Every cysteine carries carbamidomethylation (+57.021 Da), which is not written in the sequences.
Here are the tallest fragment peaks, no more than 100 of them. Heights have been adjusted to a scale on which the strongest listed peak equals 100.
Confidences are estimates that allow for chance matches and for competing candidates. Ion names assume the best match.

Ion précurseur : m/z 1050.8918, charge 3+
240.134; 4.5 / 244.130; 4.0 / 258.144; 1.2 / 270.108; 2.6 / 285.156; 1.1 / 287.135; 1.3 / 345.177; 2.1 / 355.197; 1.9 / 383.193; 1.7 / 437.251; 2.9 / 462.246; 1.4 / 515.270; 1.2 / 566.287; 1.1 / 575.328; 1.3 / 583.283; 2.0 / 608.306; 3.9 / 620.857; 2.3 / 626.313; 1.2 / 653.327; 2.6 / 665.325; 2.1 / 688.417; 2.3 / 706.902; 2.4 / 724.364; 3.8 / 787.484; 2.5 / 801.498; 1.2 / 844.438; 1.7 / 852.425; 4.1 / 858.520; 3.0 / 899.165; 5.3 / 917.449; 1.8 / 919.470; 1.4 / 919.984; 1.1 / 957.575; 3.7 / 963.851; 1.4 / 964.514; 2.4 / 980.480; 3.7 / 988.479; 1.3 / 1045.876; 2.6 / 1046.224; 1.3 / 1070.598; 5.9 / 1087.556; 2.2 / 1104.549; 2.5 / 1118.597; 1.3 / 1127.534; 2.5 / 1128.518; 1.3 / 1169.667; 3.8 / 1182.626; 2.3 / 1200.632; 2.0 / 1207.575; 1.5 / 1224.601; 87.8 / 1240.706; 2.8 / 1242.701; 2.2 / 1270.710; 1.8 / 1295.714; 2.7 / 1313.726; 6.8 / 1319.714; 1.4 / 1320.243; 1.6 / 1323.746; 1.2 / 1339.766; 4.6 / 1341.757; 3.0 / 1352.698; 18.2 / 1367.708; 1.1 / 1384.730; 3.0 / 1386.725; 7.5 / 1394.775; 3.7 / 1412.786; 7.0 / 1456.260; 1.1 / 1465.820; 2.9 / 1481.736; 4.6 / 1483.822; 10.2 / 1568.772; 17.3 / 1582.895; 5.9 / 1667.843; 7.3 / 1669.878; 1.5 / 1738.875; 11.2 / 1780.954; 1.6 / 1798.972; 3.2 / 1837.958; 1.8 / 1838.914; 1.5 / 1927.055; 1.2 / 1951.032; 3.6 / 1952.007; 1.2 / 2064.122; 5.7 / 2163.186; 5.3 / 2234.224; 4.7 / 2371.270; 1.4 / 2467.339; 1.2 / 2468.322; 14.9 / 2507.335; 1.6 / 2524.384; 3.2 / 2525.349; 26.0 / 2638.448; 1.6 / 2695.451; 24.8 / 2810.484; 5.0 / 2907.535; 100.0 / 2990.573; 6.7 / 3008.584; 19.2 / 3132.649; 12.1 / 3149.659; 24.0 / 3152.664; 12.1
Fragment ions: 437.251 is y3+ | 566.287 is y4+ | 653.327 is y5+ | 724.364 is y6+ | 852.425 is y7+ | 980.480 is y8+ | 1127.534 is y9+ | 1224.601 is y10+ | 1352.698 is y11+ | 1481.736 is y12+ | 1568.772 is y13+ | 1667.843 is y14+ | 1738.875 is y15+ | 1837.958 is y16+ | 919.470 is y16++ | 1951.032 is y17+ | 2064.122 is y18+ | 2163.186 is y19+ | 2234.224 is y20+ | 2371.270 is y21+ | 2468.322 is y22+ | 2525.349 is y23+ | 2638.448 is y24+ | 1319.714 is y24++ | 2695.451 is y25+ | 2810.484 is y26+ | 2907.535 is y27+ | 3008.584 is y28+ | 244.130 is b3+ | 626.313 is b7+ | 917.449 is b10+ | 988.479 is b11+ | 1087.556 is b12+ | 1200.632 is b13+ | 1313.726 is b14+ | 1412.786 is b15+ | 706.902 is b15++ | 1483.822 is b16+ | 1582.895 is b17+ | 1798.972 is b19+ | 1927.055 is b20+ | 1207.575 is y10-NH3+ | 2507.335 is y23-H2O+ | 2990.573 is y28-H2O+ | 608.306 is b7-H2O+ | 665.325 is b8-H2O+ | 1182.626 is b13-H2O+ | 1295.714 is b14-H2O+ | 1394.775 is b15-H2O+ | 1465.820 is b16-H2O+ | 1780.954 is b19-H2O+ | 240.134 is EK-H2O internal | 258.144 is EK internal | 270.108 is PDG internal | 287.135 is QAS internal | 345.177 is SEK internal | 355.197 is EKP internal | 383.193 is PDGL internal
Top candidate: AATPDGLGPHAVLLVAVSEKPFQQASEYVR (near certain)
Theoretical neutral mass: 3149.6509 Da
Precursor mass error: +0.8 ppm
Cleavages seen: 26 of 29
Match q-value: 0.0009
From protein: alcohol dehydrogenase (BJF96_g4110, A0A2J8CIU0)
Protein positions: 236-265
Precursor neutral mass: 3149.654 Da

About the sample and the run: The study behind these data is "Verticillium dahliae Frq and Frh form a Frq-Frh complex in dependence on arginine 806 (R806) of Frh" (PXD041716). Species sampled: Verticillium dahliae JR2. Enzymatic digestion was performed using trypsin. MS instrument: Q Exactive HF. Note that fragments of known charge are reported as if singly charged.